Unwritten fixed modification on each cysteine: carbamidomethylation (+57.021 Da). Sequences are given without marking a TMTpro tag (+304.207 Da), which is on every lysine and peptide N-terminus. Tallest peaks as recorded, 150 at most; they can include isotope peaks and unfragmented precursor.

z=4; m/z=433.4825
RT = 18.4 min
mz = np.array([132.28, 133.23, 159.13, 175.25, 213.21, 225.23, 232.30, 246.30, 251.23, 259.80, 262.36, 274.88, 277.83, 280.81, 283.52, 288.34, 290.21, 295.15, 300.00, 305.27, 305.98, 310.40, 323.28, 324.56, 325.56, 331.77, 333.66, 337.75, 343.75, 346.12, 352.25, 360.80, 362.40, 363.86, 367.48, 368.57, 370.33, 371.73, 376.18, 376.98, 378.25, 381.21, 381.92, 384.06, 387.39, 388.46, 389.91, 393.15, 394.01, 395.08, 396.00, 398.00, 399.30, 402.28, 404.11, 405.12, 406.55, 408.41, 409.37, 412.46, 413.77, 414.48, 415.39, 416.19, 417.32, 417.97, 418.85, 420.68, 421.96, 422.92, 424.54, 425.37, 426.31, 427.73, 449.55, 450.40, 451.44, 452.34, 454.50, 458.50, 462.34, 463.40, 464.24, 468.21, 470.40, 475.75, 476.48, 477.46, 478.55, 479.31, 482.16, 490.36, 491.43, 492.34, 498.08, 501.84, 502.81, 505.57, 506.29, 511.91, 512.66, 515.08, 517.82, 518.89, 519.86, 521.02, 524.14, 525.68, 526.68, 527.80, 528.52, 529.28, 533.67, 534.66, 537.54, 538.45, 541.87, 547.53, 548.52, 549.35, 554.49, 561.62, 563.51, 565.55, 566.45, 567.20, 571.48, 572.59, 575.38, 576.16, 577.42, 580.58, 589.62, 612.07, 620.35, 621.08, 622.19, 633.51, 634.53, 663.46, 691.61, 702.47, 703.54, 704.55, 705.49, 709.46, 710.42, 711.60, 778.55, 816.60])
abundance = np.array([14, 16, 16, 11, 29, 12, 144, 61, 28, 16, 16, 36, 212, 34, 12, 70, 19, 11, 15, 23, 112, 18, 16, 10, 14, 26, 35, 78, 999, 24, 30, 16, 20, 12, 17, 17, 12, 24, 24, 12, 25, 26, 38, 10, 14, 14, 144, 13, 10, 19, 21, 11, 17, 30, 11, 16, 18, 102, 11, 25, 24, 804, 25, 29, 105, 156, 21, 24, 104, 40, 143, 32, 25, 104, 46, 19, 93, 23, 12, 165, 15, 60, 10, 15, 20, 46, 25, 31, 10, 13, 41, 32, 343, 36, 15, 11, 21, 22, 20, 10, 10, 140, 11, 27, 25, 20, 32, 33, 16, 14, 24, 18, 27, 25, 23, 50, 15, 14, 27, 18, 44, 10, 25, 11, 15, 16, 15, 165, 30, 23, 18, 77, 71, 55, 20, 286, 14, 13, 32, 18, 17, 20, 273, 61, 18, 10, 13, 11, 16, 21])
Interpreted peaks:
- y4++, 277.83
- y2, 288.34
- y7+++, 305.98
- y8+++, 343.75
- y6++, 389.91
- y10+++, 414.48
- y3, 417.32
- y7++, 458.50
- b1, 491.43
- b1 iso1, 492.34
- y8++, 515.08
- y4, 554.49
- y9++, 572.59
- y10++, 621.08
- b3, 703.54
- b3 iso1, 704.55
- b4, 816.60
Peptide matches:
#1 WPDLHSHHELR	99%
Modifications: only the fixed ones
Precursor error: +2.1 ppm
Bond coverage: 8 of 10
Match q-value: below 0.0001
Protein match: Mothers against decapentaplegic homolog 3 (SMAD3, P84022)

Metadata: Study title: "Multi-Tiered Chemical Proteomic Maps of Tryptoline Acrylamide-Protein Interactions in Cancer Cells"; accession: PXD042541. Material from Homo sapiens was analysed. The protease here was trypsin. Fragmentation method: CID. Fragment tolerance: 0.5 m/z.